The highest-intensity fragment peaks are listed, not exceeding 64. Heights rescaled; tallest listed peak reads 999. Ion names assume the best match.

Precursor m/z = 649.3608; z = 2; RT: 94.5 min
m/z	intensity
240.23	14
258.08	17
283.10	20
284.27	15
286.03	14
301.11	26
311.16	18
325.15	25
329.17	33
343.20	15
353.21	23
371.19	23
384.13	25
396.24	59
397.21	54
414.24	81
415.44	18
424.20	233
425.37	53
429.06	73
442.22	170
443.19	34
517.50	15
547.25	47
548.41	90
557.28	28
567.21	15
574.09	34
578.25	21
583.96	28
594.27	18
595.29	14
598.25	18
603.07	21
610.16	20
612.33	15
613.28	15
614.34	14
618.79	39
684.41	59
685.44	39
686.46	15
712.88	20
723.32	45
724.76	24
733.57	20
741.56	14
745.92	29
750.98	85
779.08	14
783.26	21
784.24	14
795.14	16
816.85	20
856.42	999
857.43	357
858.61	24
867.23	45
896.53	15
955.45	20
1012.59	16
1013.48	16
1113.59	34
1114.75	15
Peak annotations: 325.15 = b4-H2O+; 371.19 = y6-H2O++; 384.13 = y3+; 414.24 = a5+; 424.20 = b5-H2O+; 425.37 = b5-H2O+ iso1; 442.22 = b5+; 443.19 = b5+ iso1; 547.25 = y4+; 548.41 = y10-H2O++; 557.28 = y10++; 856.42 = y7+; 857.43 = y7+ iso1; 955.45 = y8+; 1113.59 = y10+; 1114.75 = y10+ iso1
Proposed peptides:
1. LATGVPIVYHLD 0.99
Modified residues: none
Calculated mass: 1296.7078 Da
Precursor error: -0.6 ppm
Share of listed intensity explained: 64%
Bond coverage: 5 of 11
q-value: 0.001
From protein: Phosphoglycerate mutase (gpm1, P36623)
Residues: 187-198
Species: Schizosaccharomyces pombe
Measured neutral mass: 1296.707 Da
Cleavage: one end was not made by the enzyme
Residues whose order the peaks leave open: L1-A2, T3-G4, P6-V8, H10-D12

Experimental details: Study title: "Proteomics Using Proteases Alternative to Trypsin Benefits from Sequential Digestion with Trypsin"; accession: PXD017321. Species of origin: Schizosaccharomyces pombe OY26. Spectra from LTQ Orbitrap Elite, fragmentation method CID. Fragment masses are of low resolution, good to about 0.5 m/z.